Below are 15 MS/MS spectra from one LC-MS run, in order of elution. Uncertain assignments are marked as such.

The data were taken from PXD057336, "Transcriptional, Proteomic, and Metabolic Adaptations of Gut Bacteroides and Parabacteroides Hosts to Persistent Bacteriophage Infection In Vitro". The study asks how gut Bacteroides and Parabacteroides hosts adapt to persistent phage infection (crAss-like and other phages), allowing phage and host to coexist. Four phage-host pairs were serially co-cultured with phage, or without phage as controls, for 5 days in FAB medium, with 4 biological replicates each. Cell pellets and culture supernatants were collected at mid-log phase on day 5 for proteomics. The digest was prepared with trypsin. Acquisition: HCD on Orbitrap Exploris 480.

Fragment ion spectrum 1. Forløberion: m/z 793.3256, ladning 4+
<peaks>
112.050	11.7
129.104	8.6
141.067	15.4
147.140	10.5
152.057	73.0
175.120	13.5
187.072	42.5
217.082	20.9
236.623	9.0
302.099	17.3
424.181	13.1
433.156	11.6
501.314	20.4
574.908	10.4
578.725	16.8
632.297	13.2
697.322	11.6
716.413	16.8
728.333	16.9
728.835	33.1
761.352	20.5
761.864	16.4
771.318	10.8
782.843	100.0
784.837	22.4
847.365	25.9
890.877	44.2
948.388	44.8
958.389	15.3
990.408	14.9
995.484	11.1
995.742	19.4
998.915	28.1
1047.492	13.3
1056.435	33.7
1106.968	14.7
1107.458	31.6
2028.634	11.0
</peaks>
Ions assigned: [(175.12, "y1 +R"), (501.31, "y4 +PTK"), (716.41, "y7 +SGA"), (1047.49, "y10 +DSE"), (632.30, "y12(2+) +TD"), (782.84, "y15(2+) +GDE"), (847.37, "y16(2+) +E"), (890.88, "y17(2+) +S"), (948.39, "y18(2+) +D"), (998.92, "y19(2+) +T"), (1056.44, "y20(2+) +D"), (1106.97, "y21(2+) +T"), (187.07, "b2 +AD"), (302.10, "b3 +D"), (958.39, "b10"), (990.41, "y19-NH3(2+)"), (578.73, "b12-H2O(2+)"), (217.08, "internal TD"), (433.16, "internal TDTD")]
Plausible peptides:
  ADDDGKGNGQTDTDSEGDETDDSESGAPTKR (confidence 0.90)
Measured neutral mass: 3169.273 Da

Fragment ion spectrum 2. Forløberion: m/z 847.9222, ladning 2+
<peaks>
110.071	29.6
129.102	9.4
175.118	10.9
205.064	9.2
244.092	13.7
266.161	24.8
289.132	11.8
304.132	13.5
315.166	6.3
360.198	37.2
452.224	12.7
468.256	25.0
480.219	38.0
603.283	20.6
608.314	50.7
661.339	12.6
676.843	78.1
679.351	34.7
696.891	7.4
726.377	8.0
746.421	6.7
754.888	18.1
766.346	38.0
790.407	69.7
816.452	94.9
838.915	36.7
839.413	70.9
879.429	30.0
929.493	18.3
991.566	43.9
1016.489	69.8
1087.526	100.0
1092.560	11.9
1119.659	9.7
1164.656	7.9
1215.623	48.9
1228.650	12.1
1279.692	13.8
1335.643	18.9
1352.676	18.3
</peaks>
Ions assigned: [(175.12, "y1 +R"), (360.20, "y3 +NA"), (603.28, "y6 +GAD"), (766.35, "y7 +Y"), (879.43, "y8 +L"), (1016.49, "y9 +H"), (1087.53, "y10 +A"), (1215.62, "y11 +K"), (1352.68, "y12 +H"), (676.84, "y12(2+)"), (726.38, "y13(2+) +V"), (754.89, "y14(2+) +G"), (790.41, "y15(2+) +A"), (244.09, "b3 +DAG"), (480.22, "b5 +VH"), (608.31, "b6 +K"), (679.35, "b7 +A"), (929.49, "b9 +HL"), (1092.56, "b10 +Y"), (1335.64, "b13 +GAD"), (661.34, "b7-H2O"), (452.22, "a5"), (838.92, "p-H2O(2+)"), (839.41, "p-NH3(2+)"), (266.16, "internal HK"), (110.07, "H immonium")]
Plausible peptides:
  DAGVHKAHLYGADNAR (confidence 0.99)
Measured neutral mass: 1693.830 Da
Likely also present: GM(ox)VLC(cam)KPGQIKPHSK (2+, m/z 848.46): b2 205.06, b3 304.13, y4 468.26, y9 991.57, y10 1119.66, b11 1228.65, y11 1279.69

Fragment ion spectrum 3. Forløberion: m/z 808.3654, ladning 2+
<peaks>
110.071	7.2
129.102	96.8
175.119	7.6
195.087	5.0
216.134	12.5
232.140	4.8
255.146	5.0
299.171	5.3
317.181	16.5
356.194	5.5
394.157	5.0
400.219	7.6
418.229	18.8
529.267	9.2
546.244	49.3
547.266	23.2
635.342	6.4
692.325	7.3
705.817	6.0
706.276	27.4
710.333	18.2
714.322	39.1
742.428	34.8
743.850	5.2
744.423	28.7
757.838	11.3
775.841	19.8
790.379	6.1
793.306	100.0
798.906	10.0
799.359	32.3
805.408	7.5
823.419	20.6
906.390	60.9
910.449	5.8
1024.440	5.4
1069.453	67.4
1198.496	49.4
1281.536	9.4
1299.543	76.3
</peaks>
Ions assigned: [(175.12, "y1 +R"), (232.14, "y2 +G"), (546.24, "y5 +PGC(cam)"), (706.28, "y6 +C(cam)"), (793.31, "y7 +S"), (906.39, "y8 +I"), (1069.45, "y9 +Y"), (1198.50, "y10 +E"), (1299.54, "y11 +T"), (714.32, "y12(2+) +K"), (757.84, "y13(2+) +S"), (317.18, "b3 +TSK"), (418.23, "b4 +T"), (547.27, "b5 +E"), (710.33, "b6 +Y"), (823.42, "b7 +I"), (910.45, "b8 +S"), (1281.54, "y11-H2O"), (299.17, "b3-H2O"), (400.22, "b4-H2O"), (692.33, "b6-H2O"), (805.41, "b7-H2O"), (799.36, "p-H2O(2+)"), (216.13, "internal SK"), (394.16, "internal TEY")]
Plausible peptides:
  TSKTEYISC(cam)PGC(cam)GR (confidence 0.99)
Measured neutral mass: 1614.716 Da

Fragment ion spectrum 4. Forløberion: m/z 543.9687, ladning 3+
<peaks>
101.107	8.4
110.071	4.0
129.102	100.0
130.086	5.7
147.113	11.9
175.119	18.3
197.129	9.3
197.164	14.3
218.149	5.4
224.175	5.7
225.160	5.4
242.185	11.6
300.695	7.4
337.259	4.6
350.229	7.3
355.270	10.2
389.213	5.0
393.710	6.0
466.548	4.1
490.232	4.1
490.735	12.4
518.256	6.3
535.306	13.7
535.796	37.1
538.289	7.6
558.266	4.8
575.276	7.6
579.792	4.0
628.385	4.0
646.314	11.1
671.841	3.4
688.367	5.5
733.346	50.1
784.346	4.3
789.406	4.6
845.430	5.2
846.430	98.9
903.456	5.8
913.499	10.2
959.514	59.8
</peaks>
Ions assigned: [(147.11, "y1 +K"), (575.28, "y5"), (688.37, "y6 +I"), (789.41, "y7 +T"), (903.46, "y8 +N"), (628.39, "b5"), (129.10, "y1-H2O"), (130.09, "y1-NH3"), (538.29, "p-NH3(3+)"), (101.11, "K immonium")]
Plausible peptides:
  RKETIVNTINEQGK (confidence 0.90)
Measured neutral mass: 1628.884 Da
Likely also present: KLLSQEVDR (2+, m/z 544.31): y1 175.12, b2 242.19, b3 355.27, y3 389.21, y4 518.26, y5 646.31, y6 733.35, y7 846.43, b8 913.50, y8 959.51

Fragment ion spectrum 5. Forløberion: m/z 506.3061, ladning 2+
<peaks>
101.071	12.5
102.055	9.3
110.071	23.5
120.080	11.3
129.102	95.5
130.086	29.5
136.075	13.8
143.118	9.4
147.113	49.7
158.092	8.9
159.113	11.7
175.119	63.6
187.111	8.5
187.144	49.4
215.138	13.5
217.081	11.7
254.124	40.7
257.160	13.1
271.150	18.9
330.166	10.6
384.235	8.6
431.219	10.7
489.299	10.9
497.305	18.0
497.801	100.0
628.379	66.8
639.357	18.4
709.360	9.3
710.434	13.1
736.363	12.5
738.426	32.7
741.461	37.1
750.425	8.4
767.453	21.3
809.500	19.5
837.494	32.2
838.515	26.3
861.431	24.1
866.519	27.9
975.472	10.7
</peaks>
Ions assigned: [(175.12, "y1 +R"), (628.38, "y6"), (741.46, "y7 +I"), (271.15, "b2 +NR"), (384.24, "b3 +I"), (639.36, "b6 +PSA"), (738.43, "b7 +V"), (837.49, "b8 +V"), (158.09, "y1-NH3"), (257.16, "y2-NH3"), (254.12, "b2-NH3"), (710.43, "a7"), (809.50, "a8"), (497.31, "p-H2O(2+)")]
Plausible peptides:
  NRIPSAVVR (confidence 0.99)
Measured neutral mass: 1010.598 Da

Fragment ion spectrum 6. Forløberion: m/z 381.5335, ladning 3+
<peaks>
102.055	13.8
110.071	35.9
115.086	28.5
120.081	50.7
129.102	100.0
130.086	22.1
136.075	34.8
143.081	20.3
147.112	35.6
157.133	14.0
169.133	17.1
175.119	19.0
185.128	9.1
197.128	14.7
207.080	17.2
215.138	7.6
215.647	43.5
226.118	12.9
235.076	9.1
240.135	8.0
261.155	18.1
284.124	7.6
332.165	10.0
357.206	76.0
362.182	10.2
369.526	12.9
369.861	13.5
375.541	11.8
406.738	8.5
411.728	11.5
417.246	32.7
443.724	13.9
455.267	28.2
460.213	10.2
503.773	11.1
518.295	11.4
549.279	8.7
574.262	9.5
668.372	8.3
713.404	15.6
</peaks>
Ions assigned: [(147.11, "y1 +K"), (261.16, "y2 +N"), (417.25, "y4 +GV"), (518.30, "y5 +T"), (129.10, "y1-H2O"), (130.09, "y1-NH3"), (240.14, "b2-H2O"), (460.21, "b4-H2O"), (102.06, "a1"), (120.08, "F immonium"), (136.08, "Y immonium")]
Plausible peptides:
  EKGYFTGVNK (confidence 0.90)
Measured neutral mass: 1141.579 Da

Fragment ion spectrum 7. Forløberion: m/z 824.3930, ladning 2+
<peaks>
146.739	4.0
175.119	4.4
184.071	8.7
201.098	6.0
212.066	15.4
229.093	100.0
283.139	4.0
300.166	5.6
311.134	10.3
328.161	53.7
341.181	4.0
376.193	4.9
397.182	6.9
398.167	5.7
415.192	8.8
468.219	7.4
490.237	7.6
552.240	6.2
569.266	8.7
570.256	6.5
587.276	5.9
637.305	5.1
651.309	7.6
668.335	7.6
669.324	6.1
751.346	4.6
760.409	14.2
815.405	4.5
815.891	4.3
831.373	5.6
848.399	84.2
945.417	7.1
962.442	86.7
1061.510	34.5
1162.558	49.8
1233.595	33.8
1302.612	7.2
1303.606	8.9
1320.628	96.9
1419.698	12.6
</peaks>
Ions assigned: [(175.12, "y1 +R"), (376.19, "y3 +SN"), (490.24, "y4 +N"), (637.31, "y5 +F"), (751.35, "y6 +N"), (848.40, "y7 +P"), (962.44, "y8 +N"), (1061.51, "y9 +V"), (1162.56, "y10 +T"), (1233.60, "y11 +A"), (1320.63, "y12 +S"), (1419.70, "y13 +V"), (229.09, "b2 +NN"), (328.16, "b3 +V"), (415.19, "b4 +S"), (587.28, "b6 +AT"), (831.37, "y7-NH3"), (945.42, "y8-NH3"), (1302.61, "y12-H2O"), (1303.61, "y12-NH3"), (212.07, "b2-NH3"), (311.13, "b3-NH3"), (397.18, "b4-H2O"), (398.17, "b4-NH3"), (468.22, "b5-H2O"), (569.27, "b6-H2O"), (570.26, "b6-NH3"), (668.34, "b7-H2O"), (669.32, "b7-NH3"), (201.10, "a2"), (300.17, "a3")]
Plausible peptides:
  NNVSATVNPNFNSNR (confidence 0.99)
Measured neutral mass: 1646.771 Da

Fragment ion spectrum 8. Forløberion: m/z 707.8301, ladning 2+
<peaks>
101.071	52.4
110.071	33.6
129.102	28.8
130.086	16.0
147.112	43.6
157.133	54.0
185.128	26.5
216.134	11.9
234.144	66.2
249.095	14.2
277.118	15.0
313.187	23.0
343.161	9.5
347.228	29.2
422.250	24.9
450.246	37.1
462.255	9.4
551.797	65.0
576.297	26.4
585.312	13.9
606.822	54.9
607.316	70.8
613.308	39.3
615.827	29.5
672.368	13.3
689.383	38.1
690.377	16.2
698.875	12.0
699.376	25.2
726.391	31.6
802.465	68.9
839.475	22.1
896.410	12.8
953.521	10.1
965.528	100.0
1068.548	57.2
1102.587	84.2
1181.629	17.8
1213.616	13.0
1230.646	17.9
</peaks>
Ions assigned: [(147.11, "y1 +K"), (896.41, "y8"), (277.12, "b2 +FE"), (129.10, "y1-H2O"), (130.09, "y1-NH3"), (101.07, "Q immonium")]
Plausible peptides:
  FELEYTGADNQK (confidence 0.90)
From protein: Threonine--tRNA ligase (thrS, A0A6N2RVF7)
Measured neutral mass: 1413.646 Da
Likely also present: AIQHYLLNDLSK (2+, m/z 707.89): b2 185.13, y2 234.14, b3 313.19, y3 347.23, b4 450.25, y4 462.26, y5 576.30, b5 613.31, y6 689.38, b6 726.39, y7 802.47, b7 839.48, b8 953.52, y8 965.53, b9 1068.55, y9 1102.59, b10 1181.63, y10 1230.65

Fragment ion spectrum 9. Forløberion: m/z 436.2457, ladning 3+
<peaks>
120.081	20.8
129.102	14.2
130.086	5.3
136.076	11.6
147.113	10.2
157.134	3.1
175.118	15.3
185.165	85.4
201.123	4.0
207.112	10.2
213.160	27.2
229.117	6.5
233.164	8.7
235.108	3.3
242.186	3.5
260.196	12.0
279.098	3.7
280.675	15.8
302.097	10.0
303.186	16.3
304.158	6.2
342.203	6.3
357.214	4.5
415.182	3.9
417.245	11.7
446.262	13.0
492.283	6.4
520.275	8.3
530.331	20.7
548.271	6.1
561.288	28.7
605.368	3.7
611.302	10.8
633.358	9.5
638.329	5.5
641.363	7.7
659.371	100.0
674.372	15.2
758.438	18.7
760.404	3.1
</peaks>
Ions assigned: [(147.11, "y1 +K"), (260.20, "y2 +I"), (446.26, "y4 +GE"), (561.29, "y5 +D"), (674.37, "y6 +L"), (242.19, "b2 +IK"), (357.21, "b3 +D"), (520.28, "b4 +Y"), (633.36, "b5 +I"), (129.10, "y1-H2O"), (130.09, "y1-NH3"), (492.28, "a4"), (605.37, "a5"), (302.10, "internal DGE"), (415.18, "internal LDGE"), (136.08, "Y immonium")]
Plausible peptides:
  IKDYILDGEIK (confidence 0.99)
Measured neutral mass: 1305.715 Da
Likely also present: LVEIIER (2+, m/z 436.27): y1 175.12, b2 213.16, b3 342.20, y3 417.25, y4 530.33, y5 659.37, y6 758.44

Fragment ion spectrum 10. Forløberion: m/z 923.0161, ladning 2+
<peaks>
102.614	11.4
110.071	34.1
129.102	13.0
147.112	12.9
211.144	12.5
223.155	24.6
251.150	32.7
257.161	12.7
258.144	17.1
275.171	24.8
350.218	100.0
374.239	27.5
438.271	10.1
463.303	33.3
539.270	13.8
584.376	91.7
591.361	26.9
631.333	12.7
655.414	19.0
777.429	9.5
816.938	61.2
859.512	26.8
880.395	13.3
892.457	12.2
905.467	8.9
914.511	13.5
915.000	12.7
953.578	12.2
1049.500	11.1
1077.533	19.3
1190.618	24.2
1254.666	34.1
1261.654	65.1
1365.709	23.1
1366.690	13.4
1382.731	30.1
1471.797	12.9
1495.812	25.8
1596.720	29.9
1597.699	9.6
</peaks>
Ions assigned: [(147.11, "y1 +K"), (275.17, "y2 +Q"), (374.24, "y3 +V"), (584.38, "y5 +PI"), (655.41, "y6 +A"), (953.58, "y9 +GQL"), (1254.67, "y12 +GED"), (1382.73, "y13 +Q"), (1495.81, "y14 +I"), (816.94, "y15(2+) +H"), (350.22, "b3 +VIH"), (463.30, "b4 +I"), (591.36, "b5 +Q"), (777.43, "b7 +GE"), (892.46, "b8 +D"), (1077.53, "b10 +GQ"), (539.27, "b10(2+)"), (1190.62, "b11 +L"), (1261.65, "b12 +A"), (631.33, "b12(2+)"), (1471.80, "b14 +PI"), (129.10, "y1-H2O"), (257.16, "y2-H2O"), (258.14, "y2-NH3"), (1365.71, "y13-NH3"), (211.14, "internal PI"), (223.16, "internal IH-CO"), (251.15, "internal IH"), (438.27, "internal PIVQ"), (110.07, "H immonium")]
Plausible peptides:
  VIHIQGEDGQLAPIVQK (confidence 0.99)
From protein: Uncharacterized protein (DWX27_16305, A0AAQ0RS18)
Measured neutral mass: 1844.018 Da

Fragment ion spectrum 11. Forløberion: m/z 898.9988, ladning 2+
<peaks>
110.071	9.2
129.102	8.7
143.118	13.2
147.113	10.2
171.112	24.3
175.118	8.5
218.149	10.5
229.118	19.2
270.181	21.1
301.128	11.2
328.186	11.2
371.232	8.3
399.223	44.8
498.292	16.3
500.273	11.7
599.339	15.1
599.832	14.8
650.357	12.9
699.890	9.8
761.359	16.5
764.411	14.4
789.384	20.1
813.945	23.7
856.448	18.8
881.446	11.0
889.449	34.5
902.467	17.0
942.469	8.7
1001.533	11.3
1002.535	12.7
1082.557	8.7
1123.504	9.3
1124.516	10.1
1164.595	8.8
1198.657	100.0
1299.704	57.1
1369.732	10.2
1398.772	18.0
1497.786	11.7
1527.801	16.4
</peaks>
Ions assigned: [(147.11, "y1 +K"), (218.15, "y2 +A"), (761.36, "y7"), (889.45, "y8 +K"), (1002.54, "y9 +L"), (1198.66, "y11 +PV"), (599.83, "y11(2+)"), (1299.70, "y12 +T"), (650.36, "y12(2+)"), (1398.77, "y13 +V"), (699.89, "y13(2+)"), (1527.80, "y14 +E"), (764.41, "y14(2+)"), (813.95, "y15(2+) +V"), (171.11, "b2 +AV"), (270.18, "b3 +V"), (399.22, "b4 +E"), (498.29, "b5 +V"), (599.34, "b6 +T"), (129.10, "y1-H2O"), (143.12, "a2"), (229.12, "internal VE"), (328.19, "internal VVE")]
Plausible peptides:
  AVVEVTPVLKWNGGEAK (confidence 0.99)
Measured neutral mass: 1795.983 Da
Likely also present: HYQTGELIPDELVQR (2+, m/z 899.46): y1 175.12, b2 301.13, y7 856.45, b8 942.47, y12 1369.73, y13 1497.79

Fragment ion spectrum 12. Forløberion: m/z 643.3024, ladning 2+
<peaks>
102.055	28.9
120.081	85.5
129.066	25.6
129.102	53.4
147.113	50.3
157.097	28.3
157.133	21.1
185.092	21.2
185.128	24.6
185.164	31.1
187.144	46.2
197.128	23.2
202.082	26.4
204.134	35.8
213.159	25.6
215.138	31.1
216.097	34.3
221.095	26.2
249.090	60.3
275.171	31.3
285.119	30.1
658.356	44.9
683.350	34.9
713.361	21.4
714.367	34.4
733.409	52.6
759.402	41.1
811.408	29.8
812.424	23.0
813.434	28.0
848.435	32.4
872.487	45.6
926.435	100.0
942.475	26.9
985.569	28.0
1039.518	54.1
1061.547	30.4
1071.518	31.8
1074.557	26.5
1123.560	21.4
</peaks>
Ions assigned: [(713.36, "y5"), (812.42, "y6 +V"), (216.10, "b2 +TN"), (102.06, "E immonium"), (120.08, "F immonium")]
Plausible peptides:
  TNEEVYDFLR (confidence 0.90)
Measured neutral mass: 1284.590 Da

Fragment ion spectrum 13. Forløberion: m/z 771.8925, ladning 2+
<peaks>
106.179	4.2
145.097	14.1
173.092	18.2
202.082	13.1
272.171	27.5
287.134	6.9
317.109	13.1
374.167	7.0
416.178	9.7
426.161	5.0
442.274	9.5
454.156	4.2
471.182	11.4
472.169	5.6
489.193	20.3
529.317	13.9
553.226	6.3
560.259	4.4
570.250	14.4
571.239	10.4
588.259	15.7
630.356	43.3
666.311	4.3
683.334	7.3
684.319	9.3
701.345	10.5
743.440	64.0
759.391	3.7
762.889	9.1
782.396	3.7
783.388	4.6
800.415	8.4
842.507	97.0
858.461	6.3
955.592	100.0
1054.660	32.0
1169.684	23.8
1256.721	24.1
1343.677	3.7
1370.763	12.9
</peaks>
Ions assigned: [(759.39, "y6"), (858.46, "y7 +V"), (1343.68, "y12"), (426.16, "b5-NH3"), (762.89, "p-H2O(2+)")]
Plausible peptides:
  QAGADEIVNDIELR (confidence 0.45)
  KEADEILDEDIPR (confidence 0.15)
The evidence is split between these peptides.
Measured neutral mass: 1541.770 Da
Likely also present: TANSDVIVITSGIPR (2+, m/z 771.93): b2 173.09, y2 272.17, b3 287.13, b4 374.17, y4 442.27, b5 489.19, b6 588.26, y6 630.36, b7 701.35, y7 743.44, b8 800.42, y8 842.51, y9 955.59, y10 1054.66, y11 1169.68, y12 1256.72, y13 1370.76

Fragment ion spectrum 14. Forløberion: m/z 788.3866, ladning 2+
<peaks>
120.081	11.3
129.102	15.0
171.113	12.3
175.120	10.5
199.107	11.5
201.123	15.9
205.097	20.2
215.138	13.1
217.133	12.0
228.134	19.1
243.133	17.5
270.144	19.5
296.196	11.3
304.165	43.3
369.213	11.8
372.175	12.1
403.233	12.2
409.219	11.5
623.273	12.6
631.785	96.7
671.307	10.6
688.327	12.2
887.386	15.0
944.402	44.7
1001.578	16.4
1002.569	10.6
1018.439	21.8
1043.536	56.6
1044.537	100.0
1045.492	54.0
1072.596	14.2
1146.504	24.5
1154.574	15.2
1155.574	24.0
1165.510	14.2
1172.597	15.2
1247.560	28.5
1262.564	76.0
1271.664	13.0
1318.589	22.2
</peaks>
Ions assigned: [(175.12, "y1 +R"), (304.17, "y2 +E"), (1018.44, "y8"), (1165.51, "y9 +F"), (1262.56, "y10 +P"), (631.79, "y10(2+)"), (688.33, "y11(2+) +I"), (201.12, "b2 +IS"), (623.27, "y10-NH3(2+)"), (296.20, "b3-H2O"), (120.08, "F immonium")]
Plausible peptides:
  ISIPFNNEEDLER (confidence 0.99)
Measured neutral mass: 1574.759 Da
Likely also present: TPAVAGKPLLVATTTGSEFDAYR (3+, m/z 789.08): b2 199.11, b3 270.14, b4 369.21, y3 409.22, y7 887.39, y10 1146.50, y11 1247.56, y12 1318.59

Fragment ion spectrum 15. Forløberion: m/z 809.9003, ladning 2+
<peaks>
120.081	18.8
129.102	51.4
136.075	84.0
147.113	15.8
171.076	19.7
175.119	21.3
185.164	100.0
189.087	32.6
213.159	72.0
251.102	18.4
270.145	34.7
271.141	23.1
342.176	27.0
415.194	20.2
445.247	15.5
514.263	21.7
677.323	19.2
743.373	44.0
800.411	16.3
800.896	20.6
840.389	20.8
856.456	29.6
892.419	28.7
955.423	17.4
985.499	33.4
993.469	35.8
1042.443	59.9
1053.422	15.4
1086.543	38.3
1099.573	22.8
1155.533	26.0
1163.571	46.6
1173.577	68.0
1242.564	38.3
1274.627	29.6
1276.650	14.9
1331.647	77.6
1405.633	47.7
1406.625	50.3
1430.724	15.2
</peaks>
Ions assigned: [(175.12, "y1 +R"), (743.37, "y5"), (856.46, "y6 +I"), (985.50, "y7 +E"), (1086.54, "y8 +T"), (1173.58, "y9 +S"), (1274.63, "y10 +T"), (1331.65, "y11 +G"), (1430.72, "y12 +V"), (189.09, "b2 +ST"), (171.08, "b2-H2O"), (270.15, "b3-H2O"), (800.90, "p-H2O(2+)"), (136.08, "Y immonium")]
Plausible peptides:
  STVGTSTEIYEYLR (confidence 0.99)
Measured neutral mass: 1617.786 Da